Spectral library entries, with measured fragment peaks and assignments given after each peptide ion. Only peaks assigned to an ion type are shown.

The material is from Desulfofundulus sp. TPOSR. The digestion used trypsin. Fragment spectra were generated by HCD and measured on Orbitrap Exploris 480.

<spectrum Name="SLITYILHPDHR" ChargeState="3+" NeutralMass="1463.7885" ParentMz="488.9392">
<peaks>
  <peak mz="110.0718" intensity="0.11" assignment="imm. H"/>
  <peak mz="136.0760" intensity="0.08" assignment="imm. Y"/>
  <peak mz="173.1293" intensity="1.00" assignment="a2"/>
  <peak mz="175.1199" intensity="0.10" assignment="y1"/>
  <peak mz="187.1452" intensity="0.06" assignment="internal IT-CO"/>
  <peak mz="201.1243" intensity="0.31" assignment="b2"/>
  <peak mz="215.1400" intensity="0.09" assignment="internal IT"/>
  <peak mz="237.1244" intensity="0.09" assignment="internal TY-CO"/>
  <peak mz="249.1611" intensity="0.04" assignment="internal YI-CO"/>
  <peak mz="251.1515" intensity="0.03" assignment="internal LH"/>
  <peak mz="265.1191" intensity="0.14" assignment="internal TY"/>
  <peak mz="277.1579" intensity="0.04" assignment="internal YI"/>
  <peak mz="312.1794" intensity="0.61" assignment="y2"/>
  <peak mz="331.1633" intensity="0.08" assignment="y5++"/>
  <peak mz="360.1927" intensity="0.11" assignment="internal ITY-H2O"/>
  <peak mz="378.2041" intensity="0.16" assignment="internal ITY"/>
  <peak mz="387.7061" intensity="0.08" assignment="y6++"/>
  <peak mz="444.2480" intensity="0.10" assignment="y7++"/>
  <peak mz="491.2882" intensity="0.08" assignment="internal LITY"/>
  <peak mz="524.2601" intensity="0.45" assignment="y4"/>
  <peak mz="525.7813" intensity="0.14" assignment="y8++"/>
  <peak mz="576.3033" intensity="0.30" assignment="y9++"/>
  <peak mz="632.8469" intensity="0.15" assignment="y10++"/>
  <peak mz="661.3196" intensity="0.34" assignment="y5"/>
  <peak mz="774.4048" intensity="0.30" assignment="y6"/>
  <peak mz="887.4880" intensity="0.11" assignment="y7"/>
  <peak mz="1050.5529" intensity="0.07" assignment="y8"/>
</peaks>
</spectrum>
Confidence in the match: high

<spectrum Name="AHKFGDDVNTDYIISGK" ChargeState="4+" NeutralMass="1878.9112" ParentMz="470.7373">
<peaks>
  <peak mz="129.1029" intensity="0.27" assignment="y1-H2O"/>
  <peak mz="130.0869" intensity="0.08" assignment="y1-NH3"/>
  <peak mz="136.0763" intensity="1.00" assignment="imm. Y"/>
  <peak mz="147.1136" intensity="0.16" assignment="y1"/>
  <peak mz="181.1099" intensity="0.06" assignment="a2"/>
  <peak mz="186.1254" intensity="0.06" assignment="y2-H2O"/>
  <peak mz="187.1086" intensity="0.23" assignment="y2-NH3"/>
  <peak mz="204.1354" intensity="0.33" assignment="y2"/>
  <peak mz="209.1041" intensity="0.22" assignment="b2"/>
  <peak mz="216.0990" intensity="0.07" assignment="internal NT"/>
  <peak mz="291.1678" intensity="0.74" assignment="y3"/>
  <peak mz="386.1768" intensity="0.11" assignment="b7++"/>
  <peak mz="404.2520" intensity="0.88" assignment="y4"/>
  <peak mz="435.7125" intensity="0.16" assignment="b8++"/>
  <peak mz="484.2216" intensity="0.07" assignment="b9-NH3++"/>
  <peak mz="492.7334" intensity="0.18" assignment="b9++"/>
  <peak mz="517.3345" intensity="0.33" assignment="y5"/>
  <peak mz="534.2501" intensity="0.13" assignment="b10-H2O++"/>
  <peak mz="543.2556" intensity="0.12" assignment="b10++"/>
  <peak mz="591.7671" intensity="0.13" assignment="b11-H2O++"/>
  <peak mz="592.2650" intensity="0.14" assignment="b11-H2O++ M+1"/>
  <peak mz="600.7706" intensity="0.44" assignment="b11++"/>
  <peak mz="680.4025" intensity="0.26" assignment="y6"/>
  <peak mz="753.3417" intensity="0.07" assignment="b7-H2O"/>
  <peak mz="771.3408" intensity="0.10" assignment="b7"/>
  <peak mz="870.4178" intensity="0.14" assignment="b8"/>
  <peak mz="1200.5397" intensity="0.08" assignment="b11"/>
</peaks>
</spectrum>
Confidence in the match: high